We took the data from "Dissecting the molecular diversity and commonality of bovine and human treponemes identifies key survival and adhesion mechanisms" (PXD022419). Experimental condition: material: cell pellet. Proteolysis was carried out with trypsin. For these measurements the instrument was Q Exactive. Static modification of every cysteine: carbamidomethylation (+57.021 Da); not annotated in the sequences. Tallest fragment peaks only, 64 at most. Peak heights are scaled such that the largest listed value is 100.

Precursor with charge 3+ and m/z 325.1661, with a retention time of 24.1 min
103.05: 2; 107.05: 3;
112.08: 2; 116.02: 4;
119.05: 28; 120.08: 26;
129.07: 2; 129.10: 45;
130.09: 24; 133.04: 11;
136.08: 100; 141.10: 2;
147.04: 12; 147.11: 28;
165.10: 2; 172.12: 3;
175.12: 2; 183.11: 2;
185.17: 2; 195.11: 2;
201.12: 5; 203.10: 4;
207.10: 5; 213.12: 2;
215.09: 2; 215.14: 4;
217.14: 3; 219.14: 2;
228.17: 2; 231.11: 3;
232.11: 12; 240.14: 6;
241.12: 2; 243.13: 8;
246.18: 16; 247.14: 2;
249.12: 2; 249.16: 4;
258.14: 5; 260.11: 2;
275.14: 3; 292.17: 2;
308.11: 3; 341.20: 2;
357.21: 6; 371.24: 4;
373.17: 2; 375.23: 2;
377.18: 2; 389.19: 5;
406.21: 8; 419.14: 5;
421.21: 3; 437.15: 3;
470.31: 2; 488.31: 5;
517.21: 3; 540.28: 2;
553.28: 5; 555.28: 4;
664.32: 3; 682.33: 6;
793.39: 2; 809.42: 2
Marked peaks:
- immonium Y, 136.08
- y1-H2O+, 129.10
- y1+, 147.11
- immonium F, 120.08
- y1-NH3+, 130.09
- immonium C(cam), 133.04
- y5+, 682.33
- y5-H2O+, 664.32
- b2-NH3+, 275.14
- VF internal, 247.14
- b2+, 292.17
Top candidate: KYCEVFK
Assignment confidence: 0.40
Alternatives: KYECVFK 0.05; KYCEFVK 0.05